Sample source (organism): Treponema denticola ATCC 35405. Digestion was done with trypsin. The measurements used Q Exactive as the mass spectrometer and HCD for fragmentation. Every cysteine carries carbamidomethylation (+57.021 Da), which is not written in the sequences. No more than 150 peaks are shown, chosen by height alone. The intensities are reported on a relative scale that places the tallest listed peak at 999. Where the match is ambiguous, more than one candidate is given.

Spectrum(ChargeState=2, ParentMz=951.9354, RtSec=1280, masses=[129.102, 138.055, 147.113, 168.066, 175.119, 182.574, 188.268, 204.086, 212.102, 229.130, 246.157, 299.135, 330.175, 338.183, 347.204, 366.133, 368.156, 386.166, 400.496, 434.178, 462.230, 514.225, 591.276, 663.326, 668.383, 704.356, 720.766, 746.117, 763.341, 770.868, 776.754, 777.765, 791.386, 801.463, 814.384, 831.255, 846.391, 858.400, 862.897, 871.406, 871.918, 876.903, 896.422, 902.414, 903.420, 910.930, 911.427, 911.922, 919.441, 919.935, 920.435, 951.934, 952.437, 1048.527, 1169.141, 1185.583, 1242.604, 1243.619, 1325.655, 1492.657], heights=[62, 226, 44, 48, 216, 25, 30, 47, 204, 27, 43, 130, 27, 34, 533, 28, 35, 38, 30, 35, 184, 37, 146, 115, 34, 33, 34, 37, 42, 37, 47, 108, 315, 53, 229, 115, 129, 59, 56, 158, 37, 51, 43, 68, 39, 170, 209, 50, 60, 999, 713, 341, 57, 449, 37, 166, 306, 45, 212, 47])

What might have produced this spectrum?
  PNSSQM[+15.9949]GHKESIEDTAR	0.99

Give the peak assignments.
[(175.119, "y1"), (246.157, "y2"), (347.204, "y3"), (462.230, "y4"), (591.276, "y5"), (704.356, "y6"), (791.386, "y7"), (1048.527, "y9"), (1185.583, "y10"), (1242.604, "y11"), (846.391, "y15²⁺"), (212.102, "b2"), (299.135, "b3"), (386.166, "b4"), (514.225, "b5"), (229.130, "y2-NH3"), (330.175, "y3-NH3"), (902.414, "y8-H2O"), (814.384, "y15-CH4SO²⁺"), (368.156, "b4-H2O"), (919.441, "b9-CH4SO"), (1492.657, "b14-CH4SO"), (919.935, "prec-CH4SO²⁺"), (951.934, "prec²⁺"), (903.420, "y8-H2O iso1"), (920.435, "prec-CH4SO²⁺ iso1"), (952.437, "prec²⁺ iso1")]

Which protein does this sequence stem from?
Ornithine carbamoyltransferase, catabolic (arcB, Q73P70), residues 88 to 104.